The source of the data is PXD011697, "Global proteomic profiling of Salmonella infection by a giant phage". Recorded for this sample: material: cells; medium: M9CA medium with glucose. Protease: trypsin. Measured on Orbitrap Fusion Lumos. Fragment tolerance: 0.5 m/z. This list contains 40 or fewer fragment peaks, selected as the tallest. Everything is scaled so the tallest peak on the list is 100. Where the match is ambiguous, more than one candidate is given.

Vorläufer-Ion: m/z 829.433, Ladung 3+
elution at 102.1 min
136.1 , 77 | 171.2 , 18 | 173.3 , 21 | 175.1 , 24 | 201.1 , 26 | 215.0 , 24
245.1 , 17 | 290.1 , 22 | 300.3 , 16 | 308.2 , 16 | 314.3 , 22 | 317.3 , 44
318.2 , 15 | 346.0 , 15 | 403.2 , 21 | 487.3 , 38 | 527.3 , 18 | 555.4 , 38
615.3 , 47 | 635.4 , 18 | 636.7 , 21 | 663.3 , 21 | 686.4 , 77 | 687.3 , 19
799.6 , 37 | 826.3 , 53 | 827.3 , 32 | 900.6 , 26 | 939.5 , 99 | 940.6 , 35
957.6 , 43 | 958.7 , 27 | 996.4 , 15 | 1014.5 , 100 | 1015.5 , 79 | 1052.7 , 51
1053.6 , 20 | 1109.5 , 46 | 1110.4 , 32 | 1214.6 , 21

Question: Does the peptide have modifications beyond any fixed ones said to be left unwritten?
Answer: Yes, list cyclisation to pyroglutamate on the N-terminus.

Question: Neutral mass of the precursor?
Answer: By the relation M = (m/z − 1.00728) × 3, M is 2485.277 Da.

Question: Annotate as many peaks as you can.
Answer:
m/z 175.1: y1 +R
m/z 317.3: y3 +AA
m/z 487.3: y5 +GI
m/z 615.3: y6 +Q
m/z 308.2: y6(2+)
m/z 686.4: y7 +A
m/z 799.6: y8 +L
m/z 900.6: y9 +T
m/z 957.6: y10 +G
m/z 1014.5: y11 +G
m/z 1214.6: y13 +SL
m/z 346.0: b3 +(pyro)-QPH
m/z 403.2: b4 +G
m/z 663.3: b6 +PY
m/z 826.3: b7 +Y
m/z 939.5: b8 +L
m/z 1052.7: b9 +L
m/z 1109.5: b10 +G
m/z 636.7: b11(2+) +Y
m/z 635.4: a6
m/z 555.4: b10(2+) or y12-H2O(2+)
m/z 136.1: Y immonium
m/z 687.3: y7 M+1
m/z 827.3: b7 M+1
m/z 940.6: b8 M+1
m/z 958.7: y10 M+1
m/z 1015.5: y11 M+1
m/z 1053.6: b9 M+1
m/z 1110.4: b10 M+1

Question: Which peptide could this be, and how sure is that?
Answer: (pyro)-QPHGPYYLLGYSLGGTLAQGIAAR
Probability: 0.99

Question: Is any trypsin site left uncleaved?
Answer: It has none.